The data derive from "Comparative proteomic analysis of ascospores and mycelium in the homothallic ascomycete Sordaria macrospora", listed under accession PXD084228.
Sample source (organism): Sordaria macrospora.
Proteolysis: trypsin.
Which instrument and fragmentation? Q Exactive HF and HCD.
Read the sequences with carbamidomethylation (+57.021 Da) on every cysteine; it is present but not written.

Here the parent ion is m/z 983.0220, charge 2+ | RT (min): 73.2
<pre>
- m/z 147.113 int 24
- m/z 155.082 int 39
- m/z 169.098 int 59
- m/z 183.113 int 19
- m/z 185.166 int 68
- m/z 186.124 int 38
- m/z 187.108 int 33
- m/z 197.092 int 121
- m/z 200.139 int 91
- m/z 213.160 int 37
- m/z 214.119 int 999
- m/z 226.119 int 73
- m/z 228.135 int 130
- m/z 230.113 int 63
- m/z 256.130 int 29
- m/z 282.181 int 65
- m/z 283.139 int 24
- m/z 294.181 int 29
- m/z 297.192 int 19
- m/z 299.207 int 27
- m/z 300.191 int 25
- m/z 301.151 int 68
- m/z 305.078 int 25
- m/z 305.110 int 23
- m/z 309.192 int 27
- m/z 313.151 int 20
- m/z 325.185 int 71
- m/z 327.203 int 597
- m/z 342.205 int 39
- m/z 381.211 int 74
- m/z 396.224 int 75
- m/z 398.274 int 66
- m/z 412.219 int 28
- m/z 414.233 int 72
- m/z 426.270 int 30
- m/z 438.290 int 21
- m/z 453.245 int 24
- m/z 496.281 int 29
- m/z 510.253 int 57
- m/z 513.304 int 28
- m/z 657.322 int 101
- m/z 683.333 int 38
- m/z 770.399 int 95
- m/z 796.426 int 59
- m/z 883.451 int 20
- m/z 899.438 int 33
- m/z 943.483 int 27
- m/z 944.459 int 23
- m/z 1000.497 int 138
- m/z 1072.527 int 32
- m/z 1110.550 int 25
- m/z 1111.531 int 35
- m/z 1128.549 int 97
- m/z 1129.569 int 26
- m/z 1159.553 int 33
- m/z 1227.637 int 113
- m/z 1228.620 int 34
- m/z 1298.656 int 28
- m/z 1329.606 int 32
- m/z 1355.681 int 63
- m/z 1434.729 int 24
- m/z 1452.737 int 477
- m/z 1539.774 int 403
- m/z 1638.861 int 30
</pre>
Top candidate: VNLVSPGAVQTELFESFK
Confidence: 99%
Runners-up: none
Modified residues: none
Formula: C90H141N21O28
Calculated mass: 1964.0255 Da
Error: +2.0 ppm
Intensity explained: 87%
Bond coverage: 16 of 17
From protein: Uncharacterized protein (SMACR_03553, A0A8S9A2I8)
Organism: Sordaria macrospora
Observed mass: 1964.029 Da
Residues whose order the peaks leave open: V1-N2
Ion assignments:
| m/z | ion |
|---|---|
| 147.11 | y1 |
| 294.18 | y2 |
| 381.21 | y3 |
| 510.25 | y4 |
| 657.32 | y5 |
| 770.40 | y6 |
| 899.44 | y7 |
| 1000.50 | y8 |
| 1128.55 | y9 |
| 1227.64 | y10 |
| 1298.66 | y11 |
| 1355.68 | y12 |
| 1452.74 | y13 |
| 1539.77 | y14 |
| 1638.86 | y15 |
| 214.12 | b2 |
| 327.20 | b3 |
| 426.27 | b4 |
| 513.30 | b5 |
| 1110.55 | y9-H2O |
| 1111.53 | y9-NH3 |
| 1434.73 | y13-H2O |
| 197.09 | b2-NH3 |
| 309.19 | b3-H2O |
| 496.28 | b5-NH3 |
| 186.12 | a2 |
| 299.21 | a3 |
| 398.27 | a4 |
| 155.08 | internal PG |
| 169.10 | internal VS-H2O |
| 185.17 | internal LV-CO |
| 187.11 | internal VS |
| 200.14 | internal NL-CO |
| 213.16 | internal LV |
| 226.12 | internal PGA |
| 228.14 | internal NL |
| 230.11 | internal QT |
| 282.18 | internal LVS-H2O |
| 300.19 | internal LVS |
| 313.15 | internal SPGA |
| 325.19 | internal PGAV |
| 414.23 | internal NLVS |
| 453.25 | internal PGAVQ |